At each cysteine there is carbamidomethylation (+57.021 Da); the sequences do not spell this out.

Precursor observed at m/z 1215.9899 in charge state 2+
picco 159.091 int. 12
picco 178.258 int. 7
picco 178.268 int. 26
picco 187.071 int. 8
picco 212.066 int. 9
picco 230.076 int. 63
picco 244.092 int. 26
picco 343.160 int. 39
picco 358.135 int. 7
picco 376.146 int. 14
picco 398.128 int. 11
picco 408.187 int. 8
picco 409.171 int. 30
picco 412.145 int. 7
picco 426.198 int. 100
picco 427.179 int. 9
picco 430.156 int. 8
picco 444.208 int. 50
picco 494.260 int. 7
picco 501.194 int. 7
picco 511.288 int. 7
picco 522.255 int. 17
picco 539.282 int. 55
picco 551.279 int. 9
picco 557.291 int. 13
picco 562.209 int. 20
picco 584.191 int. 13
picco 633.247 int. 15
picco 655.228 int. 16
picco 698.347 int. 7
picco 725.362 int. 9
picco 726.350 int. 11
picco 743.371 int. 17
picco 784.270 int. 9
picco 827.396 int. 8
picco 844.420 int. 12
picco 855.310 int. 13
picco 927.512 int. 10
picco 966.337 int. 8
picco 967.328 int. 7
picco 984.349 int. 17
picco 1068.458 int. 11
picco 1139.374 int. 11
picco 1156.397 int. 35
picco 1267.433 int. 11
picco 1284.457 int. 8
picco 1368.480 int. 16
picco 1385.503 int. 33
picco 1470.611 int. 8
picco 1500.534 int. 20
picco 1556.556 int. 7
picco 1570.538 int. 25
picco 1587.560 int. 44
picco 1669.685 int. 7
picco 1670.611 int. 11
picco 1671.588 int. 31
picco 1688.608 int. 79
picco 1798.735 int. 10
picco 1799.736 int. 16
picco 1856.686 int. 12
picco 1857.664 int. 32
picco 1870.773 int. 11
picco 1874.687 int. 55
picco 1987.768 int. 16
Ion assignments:
y(4): 376.146
y(6) +GE: 562.209
y(7) +A: 633.247
y(10) +E[Cation:Na]AE: 984.349
y(12) +GD: 1156.397
y(13) +Q: 1284.457
y(14) +T: 1385.503
y(15) +D: 1500.534
y(16) +S: 1587.560
y(17) +T: 1688.608
y(18) +W: 1874.687
y(19) +L: 1987.768
b(2) +DN: 230.076
b(3) +L: 343.160
b(4) +T: 444.208
b(5) +L: 557.291
b(6) +W: 743.371
b(7) +T: 844.420
b(15): 1669.685
b(16) +E: 1798.735
y(2)-18: 244.092
y(4)-18: 358.135
y(10)-18: 966.337
y(10)-17: 967.328
y(12)-17: 1139.374
y(13)-17: 1267.433
y(14)-17: 1368.480
y(16)-17: 1570.538
y(17)-18: 1670.611
y(17)-17: 1671.588
y(18)-18: 1856.686
y(18)-17: 1857.664
b(2)-18: 212.066
b(4)-18: 426.198
b(4)-17: 427.179
b(5)-18: 539.282
b(6)-18: 725.362
b(6)-17: 726.350
b(7)-17: 827.396
internal GE: 187.071
W immonium: 159.091
b(16)+i: 1799.736
Possible peptides:
1. DNLTLWTSDTQGDEAEAGEGGEN with a sodium ion in place of a proton (+21.982 Da); the site is not settled, 90%
Measured neutral mass: 2429.965 Da

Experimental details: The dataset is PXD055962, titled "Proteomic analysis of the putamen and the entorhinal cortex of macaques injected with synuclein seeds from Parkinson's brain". Sample conditions: organism: Papio (baboon). Proteins were digested with trypsin. Instrument: Orbitrap Fusion Lumos (fragmentation by HCD).